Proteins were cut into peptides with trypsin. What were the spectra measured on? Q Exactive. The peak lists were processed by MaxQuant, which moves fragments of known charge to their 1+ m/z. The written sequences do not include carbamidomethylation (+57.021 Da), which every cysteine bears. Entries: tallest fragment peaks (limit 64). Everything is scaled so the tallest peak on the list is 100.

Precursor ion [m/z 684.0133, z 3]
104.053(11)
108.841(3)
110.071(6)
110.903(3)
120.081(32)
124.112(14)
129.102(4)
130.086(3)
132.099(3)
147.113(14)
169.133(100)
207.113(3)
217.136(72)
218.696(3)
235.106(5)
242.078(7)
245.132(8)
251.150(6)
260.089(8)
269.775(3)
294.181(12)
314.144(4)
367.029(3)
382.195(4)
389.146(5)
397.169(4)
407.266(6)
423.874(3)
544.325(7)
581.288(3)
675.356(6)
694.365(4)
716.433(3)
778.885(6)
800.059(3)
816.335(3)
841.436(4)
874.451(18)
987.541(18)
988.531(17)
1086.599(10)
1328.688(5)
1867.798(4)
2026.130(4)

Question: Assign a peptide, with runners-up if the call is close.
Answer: IMDGSFANQVLAQMHLFK
Confidence: confident
Alternative assignments: none

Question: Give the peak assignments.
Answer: 147.113 -> y1; 294.181 -> y2; 407.266 -> y3; 544.325 -> y4; 675.356 -> y5; 874.451 -> y7; 987.541 -> y8; 1086.599 -> y9; 1328.688 -> y11; 245.132 -> b2; 129.102 -> y1-H2O; 130.086 -> y1-NH3; 217.136 -> a2; 207.113 -> int SF-CO; 235.106 -> int SF; 242.078 -> int DGS-H2O; 251.150 -> int HL; 260.089 -> int DGS; 314.144 -> int ANQ; 104.053 -> Imm-M; 110.071 -> Imm-H; 120.081 -> Imm-F

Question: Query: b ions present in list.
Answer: b2.

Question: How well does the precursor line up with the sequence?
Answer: Theoretical m/z 684.0131; mass error +0.2 ppm.

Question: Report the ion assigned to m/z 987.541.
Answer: The signal at m/z 987.541 corresponds to y8, namely the last 8 residues (LAQMHLFK), charge 1+.